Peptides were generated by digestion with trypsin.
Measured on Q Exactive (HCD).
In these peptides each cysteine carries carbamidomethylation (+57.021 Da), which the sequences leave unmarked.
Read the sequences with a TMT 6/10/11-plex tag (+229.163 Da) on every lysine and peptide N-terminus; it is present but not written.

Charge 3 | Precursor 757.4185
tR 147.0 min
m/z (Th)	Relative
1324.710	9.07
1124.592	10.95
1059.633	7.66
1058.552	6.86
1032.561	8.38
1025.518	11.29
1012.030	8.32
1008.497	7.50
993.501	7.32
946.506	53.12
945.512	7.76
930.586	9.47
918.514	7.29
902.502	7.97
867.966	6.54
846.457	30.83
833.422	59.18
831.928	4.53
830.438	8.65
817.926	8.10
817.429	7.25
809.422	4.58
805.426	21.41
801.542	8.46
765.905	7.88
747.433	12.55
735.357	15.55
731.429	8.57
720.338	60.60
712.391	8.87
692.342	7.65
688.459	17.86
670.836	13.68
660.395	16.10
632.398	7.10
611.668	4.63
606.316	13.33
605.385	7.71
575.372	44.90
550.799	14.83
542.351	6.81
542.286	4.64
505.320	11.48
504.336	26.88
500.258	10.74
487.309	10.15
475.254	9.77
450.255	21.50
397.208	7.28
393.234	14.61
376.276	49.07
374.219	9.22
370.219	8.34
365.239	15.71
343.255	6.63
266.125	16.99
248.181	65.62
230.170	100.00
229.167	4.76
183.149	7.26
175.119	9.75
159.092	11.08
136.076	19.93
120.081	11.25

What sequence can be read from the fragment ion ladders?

Precursor m/z = 757.4185, charge = 3+, neutral mass = 2269.234 Da.

y series, read from the C-terminus, beginning at water plus a proton (19.018):
y1 376.276: +357.258 = K(+229.16)
y2 504.336: +128.060 = Q
y3 575.372: +71.036 = A
y4 688.459: +113.087 = L/I
y5 801.542: +113.083 = L/I
y6 930.586: +129.044 = E
y7 1059.633: +129.047 = E
Gap between the last y ion and the whole peptide (MH+): 1210.61 = an open gap

b series (read from the N-terminus; start 1.007, a proton):
b2 475.254: +474.247 = tentatively M + N, after taking off the terminal +229.16, order unknown
b4 720.338: +245.084 = tentatively M + N, order unknown
b5 833.422: +113.084 = L/I
b6 946.506: +113.084 = L/I

b 946.506 plus y 1059.633 differs from the neutral mass plus two protons by 265.11 = tentatively H + Q, order unknown

Combined: <gap 474.247><gap 245.084>LL<gap 265.11>EELLAQK. These steps give only the mass of each gap. Read L as L or I.

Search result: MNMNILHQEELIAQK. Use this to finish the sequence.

- [TMT6plex]-MN: calculated 474.246, observed 474.247
- MN: calculated 245.083, observed 245.084
- HQ: calculated 265.117, observed 265.11
Total: 2269.233 Da calculated, 2269.234 Da from the precursor.

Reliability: confident
What each peak is: 230.170 (tag ion) | 376.276 (y(1)) | 475.254 (b(2)) | 487.309 (y(2)-NH3) | 504.336 (y(2)) | 542.286 (b(7)²⁺) | 575.372 (y(3)) | 606.316 (b(8)²⁺) | 670.836 (b(9)²⁺) | 688.459 (y(4)) | 692.342 (a(4)) | 720.338 (b(4)) | 735.357 (b(10)²⁺) | 801.542 (y(5)) | 805.426 (a(5)) | 833.422 (b(5)) | 918.514 (a(6)) | 930.586 (y(6)) | 946.506 (b(6)) | 1059.633 (y(7))